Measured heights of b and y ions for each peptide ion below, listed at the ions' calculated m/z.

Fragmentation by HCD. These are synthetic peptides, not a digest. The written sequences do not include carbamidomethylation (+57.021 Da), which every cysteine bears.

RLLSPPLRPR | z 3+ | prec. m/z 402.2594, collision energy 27
{175.119, 273} y1+
{270.192, 106} b2+
{272.172, 179} y2+
{284.184, 66} b5++
{319.708, 31} y5++
{368.235, 192} y6++
{411.751, 125} y7++
{467.303, 94} b8++
{468.293, 305} y8++
{470.309, 999} b4+
{515.830, 130} b9++
{524.835, 688} y9++
{541.357, 64} y4+
{638.410, 128} y5+
{735.462, 72} y6+
{777.498, 34} b7+
{822.494, 48} y7+

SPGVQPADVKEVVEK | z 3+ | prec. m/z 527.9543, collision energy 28
{147.113, 241} y1+
{185.092, 269} b2+
{242.114, 110} b3+
{276.155, 42} y2+
{341.182, 98} b4+
{366.219, 74} y6++
{375.224, 29} y3+
{415.753, 831} y7++
{469.241, 140} b5+
{473.266, 44} y8++
{474.292, 33} y4+
{490.264, 31} b10++
{508.785, 44} y9++
{557.311, 999} y10++
{603.335, 154} y5+
{604.320, 67} b12++
{621.340, 148} y11++
{670.875, 71} y12++
{699.385, 717} y13++
{731.430, 89} y6+
{747.912, 72} y14++
{752.357, 161} b8+
{945.525, 52} y8+
{1113.615, 104} y10+

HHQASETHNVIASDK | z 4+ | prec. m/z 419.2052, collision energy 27
{138.066, 77} b2++
{147.113, 232} y1+
{202.095, 517} b3++
{210.608, 23} y4++
{237.614, 300} b4++
{262.140, 230} y2+
{275.125, 620} b2+
{281.130, 130} b5++
{310.139, 169} b8+++
{345.651, 68} b6++
{348.153, 878} b9+++
{349.172, 375} y3+
{381.176, 204} b10+++
{396.175, 36} b7++
{403.184, 225} b3+
{420.209, 999} y4+
{442.235, 140} y8++
{464.705, 345} b8++
{474.221, 90} b4+
{492.759, 288} y9++
{512.918, 35} y14+++
{521.726, 855} b9++
{533.293, 855} y5+
{557.280, 246} y10++
{561.253, 35} b5+
{571.260, 653} b10++
{600.796, 614} y11++
{627.802, 146} b11++
{632.361, 242} y6+
{636.315, 102} y12++
{663.321, 67} b12++
{690.295, 73} b6+
{746.404, 245} y7+
{791.343, 94} b7+
{883.463, 45} y8+
{928.402, 23} b8+
{984.511, 45} y9+

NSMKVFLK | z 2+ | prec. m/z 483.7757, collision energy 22
{147.113, 760} y1+
{202.082, 520} b2+
{260.197, 238} y2+
{333.123, 205} b3+
{383.238, 141} y6++
{407.265, 269} y3+
{426.754, 999} y7++
{506.334, 407} y4+
{560.286, 153} b5+
{634.429, 498} y5+
{707.354, 322} b6+
{765.469, 883} y6+
{820.439, 682} b7+
{852.501, 193} y7+

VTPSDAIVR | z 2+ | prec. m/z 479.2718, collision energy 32
{175.119, 61} y1+
{201.123, 208} b2+
{274.187, 27} y2+
{330.687, 3} y6++
{379.214, 999} y7++
{387.271, 36} y3+
{429.738, 47} y8++
{458.309, 168} y4+
{573.336, 220} y5+
{660.367, 484} y6+
{757.420, 808} y7+
{858.468, 20} y8+

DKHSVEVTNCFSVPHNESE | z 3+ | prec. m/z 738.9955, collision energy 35
{148.060, 197} y1+
{235.092, 98} y2+
{244.129, 67} b2+
{348.669, 25} b6++
{381.188, 37} b3+
{398.203, 64} b7++
{448.727, 48} b8++
{468.220, 59} b4+
{505.749, 86} b9++
{567.289, 90} b5+
{585.764, 69} b10++
{615.237, 175} y5+
{696.331, 155} b6+
{712.290, 999} y6+
{752.348, 20} b13++
{795.400, 126} b7+
{811.358, 103} y7+
{896.447, 64} b8+
{898.390, 139} y8+
{1010.490, 65} b9+
{1045.458, 70} y9+
{1170.521, 24} b10+
{1205.489, 15} y10+